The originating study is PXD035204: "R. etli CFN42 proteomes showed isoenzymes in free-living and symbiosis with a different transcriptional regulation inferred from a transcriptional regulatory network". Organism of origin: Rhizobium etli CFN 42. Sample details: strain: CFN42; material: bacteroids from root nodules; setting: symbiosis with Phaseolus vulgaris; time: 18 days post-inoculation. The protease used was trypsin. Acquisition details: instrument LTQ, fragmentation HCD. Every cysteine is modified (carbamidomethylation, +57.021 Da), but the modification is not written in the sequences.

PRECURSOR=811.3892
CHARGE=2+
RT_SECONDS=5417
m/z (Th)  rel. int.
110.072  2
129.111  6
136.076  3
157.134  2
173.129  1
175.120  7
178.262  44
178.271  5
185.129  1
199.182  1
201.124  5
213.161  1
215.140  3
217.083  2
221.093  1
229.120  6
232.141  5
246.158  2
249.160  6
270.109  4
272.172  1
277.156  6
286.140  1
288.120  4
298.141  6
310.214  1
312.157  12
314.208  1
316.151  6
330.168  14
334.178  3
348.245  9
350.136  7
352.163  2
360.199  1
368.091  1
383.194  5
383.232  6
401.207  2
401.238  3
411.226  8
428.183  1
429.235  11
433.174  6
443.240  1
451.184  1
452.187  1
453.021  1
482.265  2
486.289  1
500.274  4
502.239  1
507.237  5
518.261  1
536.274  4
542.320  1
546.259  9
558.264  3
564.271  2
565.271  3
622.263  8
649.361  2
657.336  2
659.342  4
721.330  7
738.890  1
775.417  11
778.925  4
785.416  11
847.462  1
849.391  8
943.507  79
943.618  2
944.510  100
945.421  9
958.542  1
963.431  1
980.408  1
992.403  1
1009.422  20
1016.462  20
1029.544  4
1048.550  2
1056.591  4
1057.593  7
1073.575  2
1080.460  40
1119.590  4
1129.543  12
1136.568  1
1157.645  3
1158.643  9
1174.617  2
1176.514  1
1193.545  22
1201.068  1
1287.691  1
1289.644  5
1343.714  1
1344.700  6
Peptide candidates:
1) IDTVLACQVDM[Oxidation]QGR: secure, 99%
Modifications: oxidation on M11; Elemental formula: C65H112N20O24S2; Precursor error: +2.4 ppm; Source protein: Glutamine synthetase protein (glnA3, Q2K682); Taxon: Rhizobium etli; Residues the ladder does not order: I1-D2
Ion assignments: [(175.120, "y1"), (232.141, "y2"), (360.199, "y3"), (507.237, "y4"), (622.263, "y5"), (721.330, "y6"), (849.391, "y7"), (1009.422, "y8"), (1080.460, "y9"), (1193.545, "y10"), (229.120, "b2"), (330.168, "b3"), (429.235, "b4"), (542.320, "b5"), (443.240, "y4-CH4SO"), (558.264, "y5-CH4SO"), (657.336, "y6-CH4SO"), (945.421, "y8-CH4SO"), (992.403, "y8-NH3"), (1016.462, "y9-CH4SO"), (1129.543, "y10-CH4SO"), (1176.514, "y10-NH3"), (312.157, "b3-H2O"), (411.226, "b4-H2O"), (201.124, "a2"), (401.238, "a4"), (298.141, "int DTV-H2O"), (314.208, "int TVL"), (316.151, "int DTV")]